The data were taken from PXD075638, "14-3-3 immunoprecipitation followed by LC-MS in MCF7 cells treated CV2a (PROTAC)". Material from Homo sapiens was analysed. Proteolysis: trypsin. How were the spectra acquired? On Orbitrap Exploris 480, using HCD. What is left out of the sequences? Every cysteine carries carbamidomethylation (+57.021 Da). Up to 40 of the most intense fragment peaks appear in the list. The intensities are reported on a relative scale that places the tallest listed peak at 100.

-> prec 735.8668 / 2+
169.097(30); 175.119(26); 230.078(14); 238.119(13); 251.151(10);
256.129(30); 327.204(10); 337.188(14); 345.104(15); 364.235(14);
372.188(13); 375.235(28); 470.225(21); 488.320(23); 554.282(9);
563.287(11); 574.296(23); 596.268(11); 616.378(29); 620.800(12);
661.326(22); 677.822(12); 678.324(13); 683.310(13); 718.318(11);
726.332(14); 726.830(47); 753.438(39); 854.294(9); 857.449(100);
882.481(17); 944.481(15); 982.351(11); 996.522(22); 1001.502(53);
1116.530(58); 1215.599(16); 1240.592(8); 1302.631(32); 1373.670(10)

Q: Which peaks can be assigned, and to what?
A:
ion	m/z
b2	169.097
y1	175.119
b3-18	238.119
b3	256.129
b4-18	337.188
y7-17(2+)	372.188
b5	470.225
y5	574.296
b7-18	596.268
y6	661.326
y8	857.449
y9	944.481
y10	1001.502
y11	1116.530
y12	1215.599
y13	1302.631
y14	1373.670

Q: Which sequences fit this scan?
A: PASVDGSPVSPSTNR, firm

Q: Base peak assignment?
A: That peak, m/z 857.449, is y8: the last 8 residues (PVSPSTNR), charge 1+.